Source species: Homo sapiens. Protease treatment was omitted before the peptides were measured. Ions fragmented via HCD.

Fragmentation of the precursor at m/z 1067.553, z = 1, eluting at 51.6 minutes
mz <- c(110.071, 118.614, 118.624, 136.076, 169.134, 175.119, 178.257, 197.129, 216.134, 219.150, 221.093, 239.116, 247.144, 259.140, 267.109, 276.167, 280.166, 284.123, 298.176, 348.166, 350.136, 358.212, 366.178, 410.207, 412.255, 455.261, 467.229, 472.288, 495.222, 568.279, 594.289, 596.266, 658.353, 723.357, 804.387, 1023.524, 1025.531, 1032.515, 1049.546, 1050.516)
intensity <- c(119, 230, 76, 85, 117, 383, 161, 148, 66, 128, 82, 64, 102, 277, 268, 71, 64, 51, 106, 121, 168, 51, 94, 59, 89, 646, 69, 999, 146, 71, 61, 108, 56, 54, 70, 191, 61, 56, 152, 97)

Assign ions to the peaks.
175.119 y1 +R; 276.167 y2 +T; 472.288 y4 +PV; 658.353 y6 +GE; 247.144 b2 +FV; 410.207 b3 +Y; 467.229 b4 +G; 596.266 b5 +E; 455.261 y4-NH3; 804.387 y7-NH3; 219.150 a2; 568.279 a5; 1049.546 prec-H2O; 1050.516 prec-NH3; 169.134 PV-CO internal; 197.129 PV internal; 221.093 YG internal; 280.166 PVT-H2O internal; 284.123 GEP internal; 298.176 PVT internal; 350.136 YGE internal; 136.076 Imm-Y

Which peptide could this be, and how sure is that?
FVYGEPVTR
Estimated confidence: 0.99
Could also be: none close

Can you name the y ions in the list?
y1, y2, y4 and y6.

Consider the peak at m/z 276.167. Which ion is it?
The annotation at m/z 276.167 is y2, which stands for the last 2 residues (TR), charge 1+.

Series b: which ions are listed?
b2, b3, b4 and b5.